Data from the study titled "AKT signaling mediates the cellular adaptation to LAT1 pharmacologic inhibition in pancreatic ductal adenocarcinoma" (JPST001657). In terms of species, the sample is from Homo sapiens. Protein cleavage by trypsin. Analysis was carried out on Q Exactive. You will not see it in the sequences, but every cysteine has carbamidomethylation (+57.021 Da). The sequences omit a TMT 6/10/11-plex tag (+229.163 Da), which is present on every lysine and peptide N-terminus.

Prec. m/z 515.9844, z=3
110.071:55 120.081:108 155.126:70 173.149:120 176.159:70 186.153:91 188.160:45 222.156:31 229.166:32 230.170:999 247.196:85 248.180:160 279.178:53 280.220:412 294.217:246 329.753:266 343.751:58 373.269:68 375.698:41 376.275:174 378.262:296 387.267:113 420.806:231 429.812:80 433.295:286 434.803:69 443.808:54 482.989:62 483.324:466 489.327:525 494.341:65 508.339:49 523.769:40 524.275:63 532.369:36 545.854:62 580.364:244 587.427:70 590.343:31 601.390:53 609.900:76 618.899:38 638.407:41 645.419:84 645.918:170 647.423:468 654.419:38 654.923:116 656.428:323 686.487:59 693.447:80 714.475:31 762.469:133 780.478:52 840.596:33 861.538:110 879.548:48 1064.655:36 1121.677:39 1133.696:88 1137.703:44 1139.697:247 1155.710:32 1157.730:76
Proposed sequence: KVS(ph)LFGK 99%
Chemical formula: C61[13C]12H124N12[15N]3O18P; Calculated mass: 1544.9300 Da; Mass error: +0.9 ppm; Cleavages seen: 6 of 6; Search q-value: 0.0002; Protein's organism: Homo sapiens; Residues whose order the peaks leave open: none
Fragment assignments: y1+ (376.275), y2+ (433.295), y3+ (580.364), y4+ (693.447), b1+ (587.427), b1++ (294.217), b2++ (343.751), y5-H3PO4+ (762.469), y6-H3PO4+ (861.538), b3-H3PO4++ (378.262), b4-H3PO4++ (434.803), b5-H3PO4++ (508.339), parent-H3PO4+++ (483.324), imm F (120.081), cleaved tag (230.170)